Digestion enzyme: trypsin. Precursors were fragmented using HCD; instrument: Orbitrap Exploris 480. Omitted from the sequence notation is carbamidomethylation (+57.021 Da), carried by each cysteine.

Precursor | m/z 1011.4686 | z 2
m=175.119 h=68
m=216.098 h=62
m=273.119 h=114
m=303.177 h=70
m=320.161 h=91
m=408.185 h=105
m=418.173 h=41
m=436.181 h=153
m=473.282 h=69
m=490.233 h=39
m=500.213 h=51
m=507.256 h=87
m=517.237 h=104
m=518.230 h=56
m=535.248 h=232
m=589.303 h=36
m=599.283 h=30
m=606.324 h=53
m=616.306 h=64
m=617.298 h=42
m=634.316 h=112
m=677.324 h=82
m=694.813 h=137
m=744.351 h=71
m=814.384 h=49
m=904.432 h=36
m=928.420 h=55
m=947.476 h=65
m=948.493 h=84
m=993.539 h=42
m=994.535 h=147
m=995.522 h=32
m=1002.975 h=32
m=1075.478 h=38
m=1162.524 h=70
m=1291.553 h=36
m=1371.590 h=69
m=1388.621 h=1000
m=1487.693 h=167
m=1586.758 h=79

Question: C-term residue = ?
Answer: That is arginine (R).

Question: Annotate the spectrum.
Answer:
175.12	y1 +R
303.18	y2 +Q
677.32	y6
814.38	y7 +H
928.42	y8 +N
1075.48	y9 +F
1162.52	y10 +S
1291.55	y11 +E
1388.62	y12 +P
694.81	y12++
1487.69	y13 +V
744.35	y13++
1586.76	y14 +V
216.10	b2 +SQ
273.12	b3 +G
436.18	b4 +Y
535.25	b5 +V
634.32	b6 +V
1371.59	y12-NH3
418.17	b4-H2O
517.24	b5-H2O
518.23	b5-NH3
616.31	b6-H2O
617.30	b6-NH3
408.19	a4
507.26	a5
606.32	a6
1002.98	parent-NH3++
320.16	internal GYV

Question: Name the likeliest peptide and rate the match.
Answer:
1) SQGYVVPESFNHGTSEQR - firm

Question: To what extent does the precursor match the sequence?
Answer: Error in ppm: -0.6 (calculated m/z 1011.4692).

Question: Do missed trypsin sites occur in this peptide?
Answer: None were missed.